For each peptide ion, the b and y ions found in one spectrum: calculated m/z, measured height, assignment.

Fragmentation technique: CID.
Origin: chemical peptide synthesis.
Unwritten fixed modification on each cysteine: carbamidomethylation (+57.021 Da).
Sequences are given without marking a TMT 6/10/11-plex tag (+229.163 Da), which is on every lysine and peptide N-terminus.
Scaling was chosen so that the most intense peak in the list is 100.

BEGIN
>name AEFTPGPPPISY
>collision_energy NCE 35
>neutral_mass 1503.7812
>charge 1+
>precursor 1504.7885
m/z intensidade atribuição
430.250 3 b2
479.250 2 y4
576.303 16 y5
577.318 14 b3
673.356 51 y6
678.366 40 b4
730.377 6 y7
775.419 2 b5
827.430 100 y8
832.440 32 b6
928.477 14 y9
929.493 12 b7
1026.546 6 b8
1075.546 2 y10
1123.599 2 b9
1204.589 2 y11
1236.683 35 b10
1323.715 43 b11
END

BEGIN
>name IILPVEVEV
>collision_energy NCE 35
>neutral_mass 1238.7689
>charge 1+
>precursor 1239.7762
m/z intensidade atribuição
456.338 37 b2
569.422 100 b3
666.475 6 b4
671.361 11 y6
765.544 26 b5
784.445 7 y7
894.586 80 b6
897.529 2 y8
993.655 77 b7
1122.697 75 b8
END

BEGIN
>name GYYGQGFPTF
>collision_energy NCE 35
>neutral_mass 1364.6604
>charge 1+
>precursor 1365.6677
m/z intensidade atribuição
450.255 4 b2
613.318 9 b3
670.340 6 b4
798.398 22 b5
855.420 34 b6
1002.488 100 b7
1099.541 2 b8
1200.589 15 b9
END

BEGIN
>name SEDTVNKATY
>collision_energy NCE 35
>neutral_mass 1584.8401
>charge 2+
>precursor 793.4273
m/z intensidade atribuição
317.202 5 b1
446.245 13 b2
462.771 2 y6^2
561.272 100 b3
616.848 52 b7^2
652.367 73 b8^2
662.319 12 b4
702.890 54 b9^2
711.424 38 y4
761.388 22 b5
825.467 22 y5
875.431 13 b6
924.535 9 y6
1025.583 100 y7
1140.610 18 y8
1269.652 7 y9
END

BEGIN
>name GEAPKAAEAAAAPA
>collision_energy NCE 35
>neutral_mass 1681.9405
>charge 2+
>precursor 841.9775
m/z intensidade atribuição
606.853 4 b8^2
642.372 4 b9^2
677.890 12 b10^2
713.409 38 b11^2
748.927 100 b12^2
797.454 1 b13^2
1496.847 1 b12
END

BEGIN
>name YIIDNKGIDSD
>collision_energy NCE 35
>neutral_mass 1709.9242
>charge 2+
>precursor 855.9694
m/z intensidade atribuição
393.234 8 b1
506.318 9 b2
603.368 7 b6^2
619.402 6 b3
631.879 5 b7^2
688.421 6 b8^2
734.429 38 b4
745.935 100 b9^2
789.451 5 b10^2
863.467 2 y6
977.510 30 y7
1092.537 7 y8
1205.729 6 b6
1318.705 5 y10
END

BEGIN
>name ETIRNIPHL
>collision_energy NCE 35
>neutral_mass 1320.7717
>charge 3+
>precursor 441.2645
m/z intensidade atribuição
132.102 1 y1
269.161 5 y2
359.213 2 b1
365.226 4 b4^2
366.214 8 y3
422.248 16 b5^2
431.767 1 y7^2
460.260 2 b2
478.790 93 b6^2
479.298 45 y4
482.290 5 y8^2
527.316 60 b7^2
573.345 4 b3
593.341 1 y5
595.846 100 b8^2
END

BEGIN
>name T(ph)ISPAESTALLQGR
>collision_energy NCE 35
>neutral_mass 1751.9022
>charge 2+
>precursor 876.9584
m/z intensidade atribuição
360.199 9 y3
411.184 10 b1
473.283 14 y4
487.767 21 y9^2
523.285 5 y10^2
524.268 5 b2
571.812 4 y11^2
586.367 7 y5
611.300 10 b3
615.328 2 y12^2
657.404 8 y6
671.870 2 y13^2
708.353 5 b4
758.452 7 y7
779.390 7 b5
845.484 100 y8
908.433 7 b6
974.527 7 y9
995.465 3 b7
1045.564 6 y10
1096.512 1 b8
1142.616 61 y11
1167.550 1 b9
1229.648 32 y12
1280.634 7 b10
1342.733 28 y13
1393.718 2 b11
1521.776 2 b12
1578.798 3 b13
END